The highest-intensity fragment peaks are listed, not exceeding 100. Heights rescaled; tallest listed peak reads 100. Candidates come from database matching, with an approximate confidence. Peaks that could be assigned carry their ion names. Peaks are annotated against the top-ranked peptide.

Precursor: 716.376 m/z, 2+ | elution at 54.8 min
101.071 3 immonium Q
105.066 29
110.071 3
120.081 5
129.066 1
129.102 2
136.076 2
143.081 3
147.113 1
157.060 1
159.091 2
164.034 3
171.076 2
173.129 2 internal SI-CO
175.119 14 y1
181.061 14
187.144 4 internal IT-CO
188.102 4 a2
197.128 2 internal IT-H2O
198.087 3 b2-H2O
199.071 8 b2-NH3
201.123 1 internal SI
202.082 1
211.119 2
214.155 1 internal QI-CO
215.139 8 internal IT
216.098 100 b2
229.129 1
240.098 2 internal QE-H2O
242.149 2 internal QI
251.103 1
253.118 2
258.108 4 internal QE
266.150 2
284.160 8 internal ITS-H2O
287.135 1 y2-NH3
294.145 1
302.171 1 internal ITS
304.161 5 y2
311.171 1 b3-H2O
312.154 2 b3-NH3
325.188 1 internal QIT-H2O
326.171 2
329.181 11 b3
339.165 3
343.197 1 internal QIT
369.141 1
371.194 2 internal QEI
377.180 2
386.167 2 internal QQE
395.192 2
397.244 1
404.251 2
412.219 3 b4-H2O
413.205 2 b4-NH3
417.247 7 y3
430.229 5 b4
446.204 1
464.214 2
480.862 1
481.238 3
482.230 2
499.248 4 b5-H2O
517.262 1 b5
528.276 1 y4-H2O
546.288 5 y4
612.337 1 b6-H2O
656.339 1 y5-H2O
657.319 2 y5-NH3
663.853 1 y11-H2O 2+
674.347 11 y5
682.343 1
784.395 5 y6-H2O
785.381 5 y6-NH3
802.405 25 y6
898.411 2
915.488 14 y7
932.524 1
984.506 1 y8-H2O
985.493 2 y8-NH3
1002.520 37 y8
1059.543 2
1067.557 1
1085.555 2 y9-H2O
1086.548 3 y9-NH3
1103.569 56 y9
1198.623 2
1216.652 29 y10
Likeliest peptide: SQITSIQQEIER
Posterior probability: 99%
Formula: C59H102N18O23 | Bonds covered: 10 of 11 | Stretches of unproven order: S1-Q2

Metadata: The analysed material came from Drosophila melanogaster. Protease: trypsin. Tandem mass spectra were obtained on Q Exactive by means of HCD fragmentation.